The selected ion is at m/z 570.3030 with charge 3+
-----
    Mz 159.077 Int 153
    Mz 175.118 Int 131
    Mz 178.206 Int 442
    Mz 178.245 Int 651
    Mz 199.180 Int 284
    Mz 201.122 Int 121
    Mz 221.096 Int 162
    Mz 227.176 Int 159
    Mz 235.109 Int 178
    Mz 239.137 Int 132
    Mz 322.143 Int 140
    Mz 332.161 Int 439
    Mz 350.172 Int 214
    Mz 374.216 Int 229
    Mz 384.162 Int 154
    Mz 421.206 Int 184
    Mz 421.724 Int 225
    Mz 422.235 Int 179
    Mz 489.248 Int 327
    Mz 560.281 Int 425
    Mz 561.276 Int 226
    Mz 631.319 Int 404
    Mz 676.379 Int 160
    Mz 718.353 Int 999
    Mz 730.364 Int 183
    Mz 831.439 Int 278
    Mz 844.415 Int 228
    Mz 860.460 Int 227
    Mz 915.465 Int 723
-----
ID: M(ox)KSVITTTISAADAAGR, 99%
Mods: oxidation on M1
Chemical formula: C70H125N21O26S
Share of listed intensity explained: 49%
Bond coverage: 8 of 16
Precursor neutral mass: 1707.887 Da
Explained peaks:
175.12 → y1
374.22 → y4
489.25 → y5
560.28 → y6
631.32 → y7
718.35 → y8
831.44 → y9
676.38 → b6
915.47 → y10-NH3
860.46 → b8-H2O
159.08 → internal SA

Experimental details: Organism of origin: Pyropia haitanensis. The study asks how the intertidal red alga Neoporphyra haitanensis responds at the protein level to desiccation and rehydration cycling. Thalli were air-dried to set relative water contents and then rehydrated. These runs compare fully hydrated thalli with thalli dried to 5% relative water content, using label-free proteomics. Sample details: material: thalli; treatment: hydrated (control). The protease used was trypsin. Run on Orbitrap Fusion Lumos, fragmented with HCD.